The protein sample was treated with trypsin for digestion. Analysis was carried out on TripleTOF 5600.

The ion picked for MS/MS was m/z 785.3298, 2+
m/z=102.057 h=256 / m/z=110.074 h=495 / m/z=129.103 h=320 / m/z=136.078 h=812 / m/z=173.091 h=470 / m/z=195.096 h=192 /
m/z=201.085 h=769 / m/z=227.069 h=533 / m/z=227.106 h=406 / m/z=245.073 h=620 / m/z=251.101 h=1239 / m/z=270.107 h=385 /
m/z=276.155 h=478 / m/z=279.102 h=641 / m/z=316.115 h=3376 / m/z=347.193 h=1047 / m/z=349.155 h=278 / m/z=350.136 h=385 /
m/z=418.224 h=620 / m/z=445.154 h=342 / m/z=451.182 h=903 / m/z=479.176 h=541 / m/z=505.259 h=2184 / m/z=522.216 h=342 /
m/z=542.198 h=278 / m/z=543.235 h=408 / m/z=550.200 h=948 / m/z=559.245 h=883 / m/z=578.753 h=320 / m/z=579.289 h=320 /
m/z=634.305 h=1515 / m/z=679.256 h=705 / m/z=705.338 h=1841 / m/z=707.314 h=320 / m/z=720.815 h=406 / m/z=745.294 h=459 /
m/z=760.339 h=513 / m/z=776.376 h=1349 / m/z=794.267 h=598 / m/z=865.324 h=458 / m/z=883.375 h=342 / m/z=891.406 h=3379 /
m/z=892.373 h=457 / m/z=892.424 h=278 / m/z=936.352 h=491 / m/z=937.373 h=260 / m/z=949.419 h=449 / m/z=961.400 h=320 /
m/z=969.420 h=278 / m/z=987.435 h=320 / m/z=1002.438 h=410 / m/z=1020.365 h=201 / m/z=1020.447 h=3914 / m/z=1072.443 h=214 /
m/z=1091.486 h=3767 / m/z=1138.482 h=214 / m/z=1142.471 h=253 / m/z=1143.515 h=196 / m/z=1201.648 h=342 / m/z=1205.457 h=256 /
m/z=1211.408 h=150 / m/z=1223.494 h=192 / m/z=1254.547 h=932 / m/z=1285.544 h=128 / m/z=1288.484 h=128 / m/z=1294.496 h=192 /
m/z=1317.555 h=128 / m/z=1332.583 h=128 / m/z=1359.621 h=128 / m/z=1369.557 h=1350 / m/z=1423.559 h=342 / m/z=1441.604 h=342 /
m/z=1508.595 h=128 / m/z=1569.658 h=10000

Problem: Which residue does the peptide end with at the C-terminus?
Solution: Lysine, symbol K.

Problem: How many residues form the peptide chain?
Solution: 15 residues long.

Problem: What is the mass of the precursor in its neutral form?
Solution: The neutral mass is 1568.645 Da, from (m/z − 1.00728) × 2.

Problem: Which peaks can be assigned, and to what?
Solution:
y1-H2O 129.103
Y immonium 136.078
a2 173.091
b2 201.085
y2 276.155
b3 316.115
y3 347.193
internal-DYA 350.136
y4 418.224
a4 451.182
b4 479.176
y5 505.259
y6 634.305
b6 679.256
y7 705.338
y8 776.376
b8 865.324
y9 891.406
b9 936.352
y10-H2O 1002.438
y10 1020.447
y11 1091.486
b12-H2O 1205.457
b12 1223.494
y12 1254.547
b13 1294.496
y13 1369.557
b14 1423.559
precursor 1569.658

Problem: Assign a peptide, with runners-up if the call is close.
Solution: AEDYAEDAAESAAEK (very strong, 99%)